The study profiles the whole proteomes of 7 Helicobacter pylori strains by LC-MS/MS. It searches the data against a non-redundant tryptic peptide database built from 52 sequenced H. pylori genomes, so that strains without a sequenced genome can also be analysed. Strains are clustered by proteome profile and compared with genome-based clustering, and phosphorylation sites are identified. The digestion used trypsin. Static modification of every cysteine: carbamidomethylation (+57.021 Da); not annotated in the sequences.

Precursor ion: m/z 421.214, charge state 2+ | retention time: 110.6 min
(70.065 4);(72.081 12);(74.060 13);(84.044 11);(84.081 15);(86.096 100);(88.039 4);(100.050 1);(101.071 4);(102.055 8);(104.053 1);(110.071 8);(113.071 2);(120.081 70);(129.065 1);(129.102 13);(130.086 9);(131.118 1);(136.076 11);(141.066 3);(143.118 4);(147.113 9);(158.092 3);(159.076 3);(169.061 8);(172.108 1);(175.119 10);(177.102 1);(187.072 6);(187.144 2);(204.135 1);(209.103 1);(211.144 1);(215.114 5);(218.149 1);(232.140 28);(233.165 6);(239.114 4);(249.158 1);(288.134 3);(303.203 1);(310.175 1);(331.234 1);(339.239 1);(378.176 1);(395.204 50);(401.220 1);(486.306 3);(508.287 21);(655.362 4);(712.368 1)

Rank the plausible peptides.
EGFLYGR
Conf.: 99%

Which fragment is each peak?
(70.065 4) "?";(72.081 12) "?";(74.060 13) "?";(84.044 11) "immonium E-H2O";(84.081 15) "?";(86.096 100) "immonium L/I";(88.039 4) "?";(100.050 1) "?";(101.071 4) "?";(102.055 8) "a(1)";(104.053 1) "?";(110.071 8) "?";(113.071 2) "?";(120.081 70) "immonium F";(129.065 1) "?";(129.102 13) "?";(130.086 9) "?";(131.118 1) "?";(136.076 11) "immonium Y";(141.066 3) "?";(143.118 4) "?";(147.113 9) "?";(158.092 3) "y(1)-NH3";(159.076 3) "a(2)";(169.061 8) "b(2)-H2O";(172.108 1) "?";(175.119 10) "y(1)";(177.102 1) "?";(187.072 6) "b(2)";(187.144 2) "?";(204.135 1) "?";(209.103 1) "?";(211.144 1) "?";(215.114 5) "y(2)-NH3";(218.149 1) "?";(232.140 28) "y(2)";(233.165 6) "?";(239.114 4) "?";(249.158 1) "?";(288.134 3) "?";(303.203 1) "?";(310.175 1) "?";(331.234 1) "?";(339.239 1) "?";(378.176 1) "y(3)-NH3";(395.204 50) "y(3)";(401.220 1) "?";(486.306 3) "?";(508.287 21) "y(4)";(655.362 4) "y(5)";(712.368 1) "?"

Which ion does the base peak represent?
m/z 86.096 is labelled immonium L/I, which refers to the immonium ion of leucine or isoleucine.

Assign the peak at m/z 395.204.
Ion y(3) is the peak at m/z 395.204: the last 3 residues (YGR), charge 1+.